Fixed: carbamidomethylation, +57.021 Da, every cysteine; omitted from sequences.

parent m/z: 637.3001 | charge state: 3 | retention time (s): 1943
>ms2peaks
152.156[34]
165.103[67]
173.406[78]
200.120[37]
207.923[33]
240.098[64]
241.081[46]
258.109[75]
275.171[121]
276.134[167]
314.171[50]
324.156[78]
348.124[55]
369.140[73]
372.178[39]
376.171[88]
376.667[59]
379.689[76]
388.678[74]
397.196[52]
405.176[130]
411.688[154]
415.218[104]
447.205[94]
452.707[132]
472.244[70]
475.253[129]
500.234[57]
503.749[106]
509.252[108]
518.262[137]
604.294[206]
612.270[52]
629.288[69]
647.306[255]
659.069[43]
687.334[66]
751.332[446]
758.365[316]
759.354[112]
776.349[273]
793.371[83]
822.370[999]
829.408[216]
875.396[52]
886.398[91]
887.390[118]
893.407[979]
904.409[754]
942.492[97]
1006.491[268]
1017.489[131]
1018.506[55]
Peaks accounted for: [(240.098, "int QE-H2O"), (258.109, "int QE"), (275.171, "y3"), (276.134, "b2"), (348.124, "int AM[+15.9949]E"), (372.178, "int ELE"), (376.171, "y7++"), (379.689, "y8-CH4SO++"), (405.176, "b3"), (411.688, "y8++"), (447.205, "y9++"), (475.253, "y5"), (500.234, "int QELE"), (503.749, "y10++"), (518.262, "b4"), (604.294, "y6"), (647.306, "b5"), (687.334, "y7-CH4SO"), (751.332, "y7"), (776.349, "b6"), (822.370, "y8"), (829.408, "y9-CH4SO"), (875.396, "y9-H2O"), (886.398, "b7-H2O"), (893.407, "y9"), (904.409, "b7"), (942.492, "y10-CH4SO"), (1006.491, "y10"), (1017.489, "b8")]
Peptide candidates:
1. FQELEEQLAAM[+15.9949]EAEGAK 99%
Modified residues: oxidation on M11 | Chemical formula: C81H128N20O31S | Theoretical neutral mass: 1908.8775 Da | Intensity explained: 76% | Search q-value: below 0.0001 | Taxon: Ferrimicrobium acidiphilum | Neutral mass: 1908.878 Da

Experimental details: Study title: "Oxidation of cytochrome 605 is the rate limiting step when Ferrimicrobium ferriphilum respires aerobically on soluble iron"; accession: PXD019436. Sample species: Ferrimicrobium acidiphilum DSM 19497. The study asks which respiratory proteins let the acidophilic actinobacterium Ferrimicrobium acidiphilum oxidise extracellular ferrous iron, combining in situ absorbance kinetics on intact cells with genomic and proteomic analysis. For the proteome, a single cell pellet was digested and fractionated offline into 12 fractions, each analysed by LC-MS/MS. Cleavage enzyme: trypsin. Tandem mass spectra were obtained on Orbitrap Fusion by means of HCD fragmentation.